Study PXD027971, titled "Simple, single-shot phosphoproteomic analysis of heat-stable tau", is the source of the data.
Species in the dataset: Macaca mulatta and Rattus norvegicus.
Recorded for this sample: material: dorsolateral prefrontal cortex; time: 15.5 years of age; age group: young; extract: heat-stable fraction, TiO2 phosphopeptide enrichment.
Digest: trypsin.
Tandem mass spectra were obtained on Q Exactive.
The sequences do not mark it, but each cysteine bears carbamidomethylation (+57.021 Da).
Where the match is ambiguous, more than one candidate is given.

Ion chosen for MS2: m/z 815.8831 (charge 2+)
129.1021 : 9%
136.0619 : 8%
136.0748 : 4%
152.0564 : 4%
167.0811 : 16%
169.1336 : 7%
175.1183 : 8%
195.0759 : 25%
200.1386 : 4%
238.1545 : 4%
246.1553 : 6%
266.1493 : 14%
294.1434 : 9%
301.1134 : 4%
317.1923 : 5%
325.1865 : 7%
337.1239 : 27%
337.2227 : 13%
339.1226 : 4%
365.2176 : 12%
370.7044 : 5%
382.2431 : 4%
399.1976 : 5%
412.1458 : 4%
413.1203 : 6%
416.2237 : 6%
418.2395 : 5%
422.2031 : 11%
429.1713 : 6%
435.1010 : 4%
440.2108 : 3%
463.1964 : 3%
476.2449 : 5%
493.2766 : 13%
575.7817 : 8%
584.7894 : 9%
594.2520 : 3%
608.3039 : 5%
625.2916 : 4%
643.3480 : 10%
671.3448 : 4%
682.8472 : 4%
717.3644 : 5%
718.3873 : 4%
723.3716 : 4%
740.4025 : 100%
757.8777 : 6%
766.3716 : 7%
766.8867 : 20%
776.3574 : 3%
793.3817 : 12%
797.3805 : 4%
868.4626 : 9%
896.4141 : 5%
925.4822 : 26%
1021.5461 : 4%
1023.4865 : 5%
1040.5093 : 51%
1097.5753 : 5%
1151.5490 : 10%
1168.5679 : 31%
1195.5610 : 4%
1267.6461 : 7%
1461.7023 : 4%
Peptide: VS(ph)PVQDGQPPQTAAR
ID confidence: 0.99
Observed mass: 1629.752 Da
Ions assigned: 740.4025 is y7, 1040.5093 is y10, 1168.5679 is y11, 925.4822 is y9, 766.8867 is precursor-H3PO4(2+), 266.1493 is b3-H3PO4, 493.2766 is b5-H3PO4, 793.3817 is b8-H3PO4, 365.2176 is b4-H3PO4, 643.3480 is y6, 1151.5490 is y11-NH3, 868.4626 is y8, 584.7894 is y11(2+), 175.1183 is y1, 575.7817 is y11-H2O(2+), 1267.6461 is y12, 325.1865 is internal PVQ, 246.1553 is y2, 429.1713 is internal QDGQ, 608.3039 is b6-H3PO4, 370.7044 is y7(2+), 418.2395 is y4, 1023.4865 is y10-NH3, 717.3644 is y14-H3PO4(2+), 317.1923 is y3, 682.8472 is y13(2+), 301.1134 is internal QDG, 625.2916 is internal PVQDGQ, 723.3716 is y7-NH3, 440.2108 is internal PVQD, 463.1964 is b4